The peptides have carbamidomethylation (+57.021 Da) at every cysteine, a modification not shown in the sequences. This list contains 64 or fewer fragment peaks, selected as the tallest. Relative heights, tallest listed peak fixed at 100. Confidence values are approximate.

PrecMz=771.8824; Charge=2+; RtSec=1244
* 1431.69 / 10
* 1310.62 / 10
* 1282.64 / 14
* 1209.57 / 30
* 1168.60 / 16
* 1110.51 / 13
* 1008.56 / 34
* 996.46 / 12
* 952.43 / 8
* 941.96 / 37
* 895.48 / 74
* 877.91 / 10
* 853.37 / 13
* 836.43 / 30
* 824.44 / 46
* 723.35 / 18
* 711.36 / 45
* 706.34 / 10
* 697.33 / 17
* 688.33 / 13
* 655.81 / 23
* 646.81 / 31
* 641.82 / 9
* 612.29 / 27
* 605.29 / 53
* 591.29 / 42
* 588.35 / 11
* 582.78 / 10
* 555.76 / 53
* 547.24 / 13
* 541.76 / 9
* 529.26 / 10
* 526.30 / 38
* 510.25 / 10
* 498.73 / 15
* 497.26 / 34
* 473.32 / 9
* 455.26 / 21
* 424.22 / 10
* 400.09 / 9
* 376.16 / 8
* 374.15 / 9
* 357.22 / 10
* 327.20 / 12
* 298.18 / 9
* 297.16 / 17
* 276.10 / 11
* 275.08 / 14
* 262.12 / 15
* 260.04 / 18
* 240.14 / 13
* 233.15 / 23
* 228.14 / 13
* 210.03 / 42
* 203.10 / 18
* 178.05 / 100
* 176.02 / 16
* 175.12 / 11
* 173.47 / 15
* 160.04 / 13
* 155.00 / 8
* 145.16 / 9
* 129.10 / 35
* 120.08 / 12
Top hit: KEVGDGHICNVTTL
Probability: 99%
Other possibilities: nothing close
Chemical formula: C64H107N19O23S
Mass error: -0.4 ppm
Intensity explained: 29%
Backbone bonds with an ion: 9 of 13
Neutral mass: 1541.750 Da
Termini: one end was not made by the enzyme
Marked peaks: y2 = 233.15, b2-18 = 240.14, b3 = 357.22, internal CNV = 374.15, b9^2+ = 498.73, b5 = 529.26, b10-17^2+ = 547.24, b10^2+ = 555.76, b11^2+ = 605.29, b12-18^2+ = 646.81, b12^2+ = 655.81, b13-18^2+ = 697.33, b13^2+ = 706.34, b7 = 723.35, b8 = 836.43, b9 = 996.46, b10 = 1110.51, b11 = 1209.57, b12 = 1310.62

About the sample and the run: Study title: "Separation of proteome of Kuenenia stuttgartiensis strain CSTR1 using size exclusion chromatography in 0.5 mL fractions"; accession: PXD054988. The specimen is from Candidatus Kuenenia stuttgartensis. Protease: trypsin. Fragmentation was carried out by HCD, with Orbitrap Fusion as the instrument.